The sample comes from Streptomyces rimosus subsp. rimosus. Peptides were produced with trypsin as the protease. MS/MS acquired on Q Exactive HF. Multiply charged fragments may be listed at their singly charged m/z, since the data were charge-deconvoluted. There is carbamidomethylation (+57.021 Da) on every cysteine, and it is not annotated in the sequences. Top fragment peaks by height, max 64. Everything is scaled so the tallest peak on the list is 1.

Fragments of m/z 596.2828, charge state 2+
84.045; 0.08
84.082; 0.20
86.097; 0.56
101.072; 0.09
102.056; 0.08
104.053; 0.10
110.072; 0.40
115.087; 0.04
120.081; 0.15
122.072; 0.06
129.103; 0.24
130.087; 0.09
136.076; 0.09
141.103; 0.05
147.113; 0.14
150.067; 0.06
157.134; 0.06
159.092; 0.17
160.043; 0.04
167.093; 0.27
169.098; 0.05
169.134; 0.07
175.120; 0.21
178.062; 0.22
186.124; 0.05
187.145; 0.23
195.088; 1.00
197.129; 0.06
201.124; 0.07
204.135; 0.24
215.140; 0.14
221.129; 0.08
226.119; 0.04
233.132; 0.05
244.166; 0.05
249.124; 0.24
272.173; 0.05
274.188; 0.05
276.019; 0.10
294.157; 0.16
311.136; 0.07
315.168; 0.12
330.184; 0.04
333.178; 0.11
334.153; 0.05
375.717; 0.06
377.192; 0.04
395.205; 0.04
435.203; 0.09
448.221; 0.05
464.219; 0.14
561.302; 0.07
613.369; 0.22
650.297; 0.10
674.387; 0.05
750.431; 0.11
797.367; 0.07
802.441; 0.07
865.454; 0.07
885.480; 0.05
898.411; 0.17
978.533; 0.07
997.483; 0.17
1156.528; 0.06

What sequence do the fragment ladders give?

The 2+ precursor at m/z 596.2828 corresponds to a neutral mass of 1190.551 Da.

y-ion ladder, read starting at the C-terminus, from H2O plus a proton (19.018):
y1 147.113: +128.095 = K
y2 204.135: +57.022 = G
y3 333.178: +129.043 = E
y4 464.219: +131.041 = M
y5 650.297: +186.078 = W
y6 797.367: +147.070 = F
y7 898.411: +101.044 = T
y8 997.483: +99.072 = V
The whole peptide (MH+) lies 194.08 above the last y ion, matching a gap that could be G + H

We read the b series from the N-terminus, starting from a proton (1.007):
b2 195.088: +194.081 = a gap that could be G + H
b3 294.157: +99.069 = V
b4 395.205: +101.048 = T

These steps get as far as [194.081 Da]VTFWMEGK, leaving the gaps open.

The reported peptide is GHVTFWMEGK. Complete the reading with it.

The gap of 194.081 is GH, calculated 194.080.
Its calculated mass is 1190.554 Da, and the precursor gives 1190.551.

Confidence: confident
Marked peaks:
147.113	y_1
204.135	y_2
333.178	y_3
464.219	y_4
650.297	y_5
797.367	y_6
898.411	y_7
997.483	y_8
195.088	b_2
294.157	b_3
395.205	b_4
129.103	y_1-H2O
130.087	y_1-NH3
186.124	y_2-H2O
315.168	y_3-H2O
377.192	b_4-H2O
167.093	a_2
201.124	int VT
221.129	int TF-CO
249.124	int TF
334.153	int FW
435.203	int TFW
84.045	immonium E-H2O
84.082	immonium K-NH3
102.056	immonium E
104.053	immonium M
110.072	immonium H
120.081	immonium F
159.092	immonium W